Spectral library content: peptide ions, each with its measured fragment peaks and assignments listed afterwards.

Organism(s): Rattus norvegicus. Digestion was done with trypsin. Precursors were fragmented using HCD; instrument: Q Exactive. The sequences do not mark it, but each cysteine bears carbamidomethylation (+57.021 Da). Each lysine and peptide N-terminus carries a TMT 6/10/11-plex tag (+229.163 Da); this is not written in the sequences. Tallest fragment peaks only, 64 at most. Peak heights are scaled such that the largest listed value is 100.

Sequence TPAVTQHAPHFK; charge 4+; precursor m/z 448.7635
101.071(8) Q immonium
110.072(81) H immonium
119.082(5)
120.081(18) F immonium
136.087(3)
141.102(8) int(PA-CO)
166.061(7)
169.097(6) int(PA)
173.150(4)
175.119(4)
181.108(16) int(HA-CO)
200.641(38)
207.124(11) int(PH-CO)
209.103(34) int(HA)
214.639(4)
221.103(5)
230.113(4) int(TQ)
230.170(26) cleaved tag
235.119(16) int(PH)
248.114(5)
249.098(11)
266.124(6) int(QH)
285.134(3) int(HF)
287.192(6)
303.223(9) a1
320.135(5)
322.522(4) y6+++
330.705(29) y3++
331.219(61) b1
335.698(6)
337.162(4) int(QHA)
349.161(5) int(TQH-H2O)
349.725(5)
350.216(4)
359.532(4)
365.156(7)
367.172(15) int(TQH)
376.275(42) y1
379.231(20) y4++
381.208(4)
384.244(7)
400.917(4)
414.750(5) y5++
438.210(6) int(TQHA)
471.313(27) a3
482.774(4) b7++
483.278(11) y6++
499.308(100) b3
518.292(4) b8++
523.344(58) y2
538.797(8) y7-NH3++
555.288(9)
570.381(8) a4
597.834(6) y8++
598.375(22) b4
660.402(18) y3
681.411(4) b5-H2O
699.423(6) b5
725.411(5)
726.410(8)
757.455(53) y4
827.477(4) b6
828.491(11) y5
839.414(4)
Confidence: 0.99

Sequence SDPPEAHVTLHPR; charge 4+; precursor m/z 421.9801
110.072(57) H immonium
140.082(2)
158.092(2) y1-NH3
166.061(2)
175.119(13) y1
176.159(2)
181.108(5) int(AH-CO)
192.077(3)
199.108(4) int(PE-CO)
205.119(3) y3++
209.103(13) int(AH)
209.140(7) int(HV-CO)
227.102(7) int(PE)
230.170(7) cleaved tag
235.119(2) int(HP)
237.134(6) int(HV)
242.141(3)
252.631(2)
254.161(2) y2-H2O
255.145(6) y2-NH3
266.629(2)
272.171(29) y2
287.168(2) y7+++
289.207(3) a1
292.140(2)
298.140(3) int(PEA)
308.171(3) int(AHV)
317.202(11) b1
320.135(7) int(EAH-H2O)
334.228(2)
338.146(6) int(EAH)
352.198(4) int(TLH)
360.244(11)
366.140(2)
386.225(2)
391.207(2)
392.203(2) y3-NH3
407.203(3)
409.231(9) y3
414.218(5) b2-H2O
430.248(8) y7++
431.225(3)
432.229(100) b2
435.198(4) int(PEAH)
451.266(3) int(HVTL)
465.766(3) y8++
468.243(2)
482.240(4) b7++
504.256(2)
506.272(2)
521.284(2) y9-H2O++
522.315(8) y4
529.282(16) b3
532.250(3) int(PPEAH)
560.804(5)
573.293(3) b9-H2O++
578.815(5) y10++
606.333(2) y5-NH3
623.362(34) y5
722.430(24) y6
755.376(3) b5
826.414(6) b6
859.488(5) y7
930.525(4) y8
Confidence: 0.99